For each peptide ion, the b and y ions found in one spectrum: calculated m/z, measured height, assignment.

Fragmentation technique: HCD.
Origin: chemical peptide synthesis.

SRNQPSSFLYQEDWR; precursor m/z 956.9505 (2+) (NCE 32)
175.119 = 12 = y(1)
244.140 = 3 = b(2)
358.183 = 7 = b(3)
361.198 = 100 = y(2)
476.225 = 4 = y(3)
486.242 = 4 = b(4)
605.268 = 2 = y(4)
714.333 = 1 = y(11) 2+
733.326 = 2 = y(5)
757.359 = 1 = b(7)
896.390 = 6 = y(6)
904.427 = 2 = b(8)
913.434 = 2 = y(14) 2+
1009.474 = 3 = y(7)
1017.511 = 5 = b(9)
1156.542 = 2 = y(8)
1180.575 = 3 = b(10)
1243.574 = 3 = y(9)
1308.633 = 2 = b(11)
1330.606 = 1 = y(10)
1427.659 = 13 = y(11)
1437.676 = 5 = b(12)
1552.703 = 48 = b(13)
1555.718 = 1 = y(12)
1669.760 = 3 = y(13)

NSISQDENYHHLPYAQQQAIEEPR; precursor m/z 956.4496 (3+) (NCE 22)
202.082 = 20 = b(2)
272.172 = 45 = y(2)
315.166 = 26 = b(3)
401.214 = 12 = y(3)
402.198 = 9 = b(4)
485.751 = 7 = y(8) 2+
530.257 = 14 = y(4)
643.341 = 12 = y(5)
645.284 = 9 = b(6)
663.279 = 11 = b(11) 2+
714.378 = 12 = y(6)
715.357 = 74 = y(12) 2+
719.821 = 45 = b(12) 2+
768.347 = 8 = b(13) 2+
771.899 = 10 = y(13) 2+
842.437 = 13 = y(7)
849.879 = 18 = b(14) 2+
885.398 = 21 = b(15) 2+
908.958 = 8 = y(15) 2+
949.427 = 21 = b(16) 2+
970.495 = 12 = y(8)
990.490 = 10 = y(16) 2+
1013.456 = 14 = b(17) 2+
1077.485 = 12 = b(18) 2+
1098.554 = 15 = y(9)
1112.032 = 13 = y(18) 2+
1113.004 = 17 = b(19) 2+
1169.546 = 41 = y(19) 2+
1233.575 = 15 = y(20) 2+
1234.067 = 37 = b(21) 2+
1277.091 = 100 = y(21) 2+
1298.589 = 26 = b(22) 2+
1325.551 = 9 = b(11)
1333.633 = 16 = y(22) 2+
1429.707 = 35 = y(12)
1438.635 = 26 = b(12)

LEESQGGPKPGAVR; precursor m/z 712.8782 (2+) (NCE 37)
175.119 = 28 = y(1)
243.134 = 55 = b(2)
274.187 = 6 = y(2)
345.224 = 5 = y(3)
362.727 = 2 = y(7) 2+
372.177 = 16 = b(3)
391.238 = 4 = y(8) 2+
402.246 = 8 = y(4)
419.748 = 16 = y(9) 2+
459.209 = 3 = b(4)
483.778 = 6 = y(10) 2+
499.299 = 100 = y(5)
527.294 = 26 = y(11) 2+
591.815 = 19 = y(12) 2+
627.394 = 6 = y(6)
656.336 = 10 = y(13) 2+
724.446 = 41 = y(7)
781.468 = 29 = y(8)
838.489 = 89 = y(9)
966.548 = 20 = y(10)
1053.580 = 31 = y(11)
1182.623 = 19 = y(12)
1311.665 = 5 = y(13)

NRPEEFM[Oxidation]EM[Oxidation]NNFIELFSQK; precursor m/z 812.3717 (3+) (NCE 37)
147.113 = 41 = y(1)
271.151 = 75 = b(2)
275.171 = 26 = y(2)
362.203 = 100 = y(3)
460.700 = 18 = b(7) 2+
497.247 = 29 = b(4)
509.272 = 61 = y(4)
622.356 = 49 = y(5)
626.289 = 99 = b(5)
751.398 = 76 = y(6)
773.358 = 97 = b(6)
786.316 = 13 = b(12) 2+
864.483 = 43 = y(7)
920.393 = 37 = b(7)
1011.551 = 15 = y(8)
1049.436 = 20 = b(8)

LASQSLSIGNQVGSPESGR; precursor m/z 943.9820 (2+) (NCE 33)
175.119 = 18 = y(1)
185.128 = 14 = b(2)
232.140 = 7 = y(2)
319.172 = 19 = y(3)
487.251 = 6 = b(5)
545.268 = 39 = y(5)
632.300 = 13 = y(6)
689.321 = 53 = y(7)
788.390 = 20 = y(8)
916.448 = 10 = y(9)
1030.491 = 20 = y(10)
1087.513 = 100 = y(11)
1200.597 = 27 = y(12)
1287.629 = 72 = y(13)
1400.713 = 17 = y(14)
1487.745 = 20 = y(15)

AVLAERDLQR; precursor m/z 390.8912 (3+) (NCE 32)
171.113 = 12 = b(2)
175.119 = 17 = y(1)
284.197 = 1 = b(3)
303.178 = 2 = y(2)
344.198 = 9 = y(5) 2+
408.720 = 5 = y(6) 2+
416.262 = 13 = y(3)
444.238 = 32 = y(7) 2+
500.780 = 100 = y(8) 2+
531.289 = 6 = y(4)
550.315 = 9 = y(9) 2+

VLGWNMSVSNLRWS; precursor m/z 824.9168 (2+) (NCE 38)
213.160 = 48 = b(2)
270.181 = 27 = b(3)
448.230 = 16 = y(3)
561.314 = 14 = y(4)
675.357 = 24 = y(5)
762.389 = 77 = y(6)
861.458 = 32 = y(7)
948.490 = 100 = y(8)
1079.530 = 61 = y(9)
1088.519 = 8 = b(10)
1193.573 = 83 = y(10)
1379.652 = 13 = y(11)
1436.674 = 44 = y(12)

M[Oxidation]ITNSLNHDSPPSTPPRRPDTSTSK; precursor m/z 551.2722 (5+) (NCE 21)
147.113 = 9 = y(1)
261.127 = 100 = b(2)
362.174 = 17 = b(3)
464.221 = 9 = b(8) 2+
509.602 = 31 = y(14) 3+
521.735 = 19 = b(9) 2+
523.272 = 17 = y(5)
541.953 = 58 = y(15) 3+
563.249 = 6 = b(5)
565.251 = 8 = b(10) 2+
570.964 = 51 = y(16) 3+
609.306 = 32 = y(17) 3+
621.333 = 4 = y(11) 2+
654.992 = 12 = y(18) 3+
676.333 = 4 = b(6)
693.007 = 12 = y(19) 3+
756.343 = 10 = b(14) 2+
759.712 = 10 = y(21) 3+
763.900 = 8 = y(14) 2+
797.726 = 5 = y(22) 3+

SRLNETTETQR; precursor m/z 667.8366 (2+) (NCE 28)
175.119 = 73 = y(1)
244.140 = 29 = b(2)
303.178 = 8 = y(2)
404.225 = 98 = y(3)
600.310 = 53 = b(5)
634.315 = 24 = y(5)
701.358 = 9 = b(6)
735.363 = 81 = y(6)
864.406 = 18 = y(7)
931.448 = 100 = b(8)
978.449 = 27 = y(8)
1032.496 = 21 = b(9)
1091.533 = 53 = y(9)
1160.554 = 52 = b(10)

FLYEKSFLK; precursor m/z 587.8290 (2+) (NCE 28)
147.113 = 21 = y(1)
260.197 = 6 = y(2)
261.160 = 49 = b(2)
311.700 = 1 = y(5) 2+
376.221 = 1 = y(6) 2+
407.265 = 4 = y(3)
424.223 = 6 = b(3)
457.753 = 64 = y(7) 2+
494.297 = 14 = y(4)
514.295 = 41 = y(8) 2+
553.266 = 3 = b(4)
622.392 = 20 = y(5)
681.361 = 1 = b(5)
751.435 = 26 = y(6)
768.393 = 11 = b(6)
914.498 = 100 = y(7)
1027.582 = 9 = y(8)
1028.545 = 8 = b(8)

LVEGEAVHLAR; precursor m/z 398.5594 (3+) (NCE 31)
175.119 = 33 = y(1)
213.160 = 26 = b(2)
246.156 = 23 = y(2)
248.653 = 35 = y(4) 2+
298.187 = 11 = y(5) 2+
333.706 = 22 = y(6) 2+
342.202 = 3 = b(3)
359.240 = 37 = y(3)
426.738 = 41 = y(8) 2+
491.259 = 38 = y(9) 2+
496.299 = 100 = y(4)
540.793 = 9 = y(10) 2+
595.367 = 36 = y(5)
666.405 = 33 = y(6)
795.447 = 10 = y(7)
852.469 = 35 = y(8)
981.511 = 6 = y(9)

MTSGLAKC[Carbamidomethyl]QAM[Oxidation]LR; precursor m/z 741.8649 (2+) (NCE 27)
175.119 = 67 = y(1)
345.186 = 18 = b(7) 2+
377.149 = 21 = b(4)
490.233 = 21 = b(5)
497.252 = 20 = y(8) 2+
582.305 = 36 = y(10) 2+
625.821 = 100 = y(11) 2+
634.334 = 20 = y(5)
676.345 = 40 = y(12) 2+
794.365 = 78 = y(6)
922.460 = 96 = y(7)
993.497 = 62 = y(8)
1250.634 = 18 = y(11)
1308.611 = 32 = b(12)